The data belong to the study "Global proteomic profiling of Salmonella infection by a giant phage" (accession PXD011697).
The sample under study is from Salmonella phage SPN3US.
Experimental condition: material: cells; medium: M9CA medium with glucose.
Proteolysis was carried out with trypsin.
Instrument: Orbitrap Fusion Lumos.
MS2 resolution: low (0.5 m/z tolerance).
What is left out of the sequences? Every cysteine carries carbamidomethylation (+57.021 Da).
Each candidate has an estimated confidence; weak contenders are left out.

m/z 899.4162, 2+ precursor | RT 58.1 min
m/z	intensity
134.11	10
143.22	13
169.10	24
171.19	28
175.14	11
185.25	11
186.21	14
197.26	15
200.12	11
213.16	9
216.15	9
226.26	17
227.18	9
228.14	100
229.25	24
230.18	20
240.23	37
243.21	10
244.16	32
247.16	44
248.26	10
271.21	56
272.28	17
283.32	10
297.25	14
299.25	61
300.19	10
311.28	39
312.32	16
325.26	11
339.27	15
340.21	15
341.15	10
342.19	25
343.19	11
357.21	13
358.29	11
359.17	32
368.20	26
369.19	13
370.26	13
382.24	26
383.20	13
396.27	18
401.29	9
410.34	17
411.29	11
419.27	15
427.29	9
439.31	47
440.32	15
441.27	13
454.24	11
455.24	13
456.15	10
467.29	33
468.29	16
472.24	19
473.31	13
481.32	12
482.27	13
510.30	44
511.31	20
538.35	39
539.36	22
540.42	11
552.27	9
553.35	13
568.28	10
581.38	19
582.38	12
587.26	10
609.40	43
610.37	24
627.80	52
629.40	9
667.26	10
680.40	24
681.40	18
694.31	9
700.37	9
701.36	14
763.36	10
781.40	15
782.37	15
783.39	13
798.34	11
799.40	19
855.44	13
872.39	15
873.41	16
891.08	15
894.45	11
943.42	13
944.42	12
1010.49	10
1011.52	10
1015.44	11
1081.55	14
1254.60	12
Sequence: VAGAPAAAAGNNDLDNELD
Probability: 0.99
Calculated mass: 1796.8177 Da
Bond coverage: 10 of 18
Residues whose order the peaks leave open: V1-A2, G10-E17
Interpreted peaks: 134.11 y1, 143.22 a2, 171.19 b2, 200.12 a3, 228.14 b3, 247.16 y2, 271.21 a4, 299.25 b4, 396.27 b5, 439.31 a6, 467.29 b6, 472.24 y4-18, 510.30 a7, 538.35 b7, 581.38 a8, 587.26 y5-18, 609.40 b8, 680.40 b9, 700.37 y6-18, 701.36 y6-17